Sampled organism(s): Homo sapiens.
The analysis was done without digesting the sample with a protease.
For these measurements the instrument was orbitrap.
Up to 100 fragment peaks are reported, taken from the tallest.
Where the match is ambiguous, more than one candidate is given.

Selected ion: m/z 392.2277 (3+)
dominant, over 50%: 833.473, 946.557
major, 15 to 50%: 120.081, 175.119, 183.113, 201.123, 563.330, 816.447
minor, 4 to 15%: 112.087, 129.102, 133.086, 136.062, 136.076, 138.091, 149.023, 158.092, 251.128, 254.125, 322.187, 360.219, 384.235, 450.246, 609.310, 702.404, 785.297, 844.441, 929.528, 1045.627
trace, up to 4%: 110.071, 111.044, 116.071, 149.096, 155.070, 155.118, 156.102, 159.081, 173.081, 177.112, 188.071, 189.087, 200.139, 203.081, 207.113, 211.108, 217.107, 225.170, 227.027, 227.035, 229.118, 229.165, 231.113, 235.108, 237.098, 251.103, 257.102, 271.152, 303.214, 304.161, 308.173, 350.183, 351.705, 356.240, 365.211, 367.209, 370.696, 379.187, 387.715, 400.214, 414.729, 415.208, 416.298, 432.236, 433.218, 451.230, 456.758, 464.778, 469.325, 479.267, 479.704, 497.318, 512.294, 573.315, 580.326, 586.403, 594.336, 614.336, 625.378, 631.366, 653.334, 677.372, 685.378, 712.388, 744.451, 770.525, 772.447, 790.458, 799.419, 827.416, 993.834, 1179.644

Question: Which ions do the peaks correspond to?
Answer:
| m/z | ion |
|---|---|
| 175.119 | y1+ |
| 322.187 | y2+ |
| 450.246 | y3+ |
| 563.330 | y4+ |
| 360.219 | y5++ |
| 833.473 | y6+ |
| 946.557 | y7+ |
| 1045.627 | y8+ |
| 229.118 | b2+ |
| 158.092 | y1-NH3+ |
| 432.236 | y3-H2O+ |
| 433.218 | y3-NH3+ |
| 702.404 | y5-NH3+ |
| 351.705 | y5-NH3++ |
| 816.447 | y6-NH3+ |
| 929.528 | y7-NH3+ |
| 211.108 | b2-H2O+ |
| 594.336 | b5-H2O+ |
| 201.123 | a2+ |
| 271.152 | internal NR |
| 384.235 | internal LNR |
| 497.318 | internal LNRI |
| 512.294 | internal NRIQ |
| 112.087 | imm. R-NH3 |
| 120.081 | imm. F |

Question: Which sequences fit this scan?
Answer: EVLNRIQFR (confidence 0.99)

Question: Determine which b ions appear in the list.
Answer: b2.

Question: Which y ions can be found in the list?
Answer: y1, y2, y3, y4, y5, y6, y7 and y8.

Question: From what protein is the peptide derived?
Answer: Exportin-6 (XPO6, Q96QU8), residues 456 to 464.